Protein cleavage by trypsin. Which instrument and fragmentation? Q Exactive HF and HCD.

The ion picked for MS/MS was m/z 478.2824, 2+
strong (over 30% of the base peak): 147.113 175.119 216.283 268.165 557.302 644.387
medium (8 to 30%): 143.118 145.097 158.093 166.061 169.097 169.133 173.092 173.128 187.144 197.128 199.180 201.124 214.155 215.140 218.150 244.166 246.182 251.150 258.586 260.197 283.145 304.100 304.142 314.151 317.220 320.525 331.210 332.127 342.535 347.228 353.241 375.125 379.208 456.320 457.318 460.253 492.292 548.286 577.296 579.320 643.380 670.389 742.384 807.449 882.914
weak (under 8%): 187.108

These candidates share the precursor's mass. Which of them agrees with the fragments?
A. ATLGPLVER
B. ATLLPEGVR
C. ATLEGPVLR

Candidate B.

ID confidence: secure, 99%
Fragment ions: 145.10: a2, 158.09: y1-NH3, 173.09: b2, 175.12: y1, 268.17: b3-H2O, 331.21: y3, 460.25: y4, 557.30: y5, 670.39: y6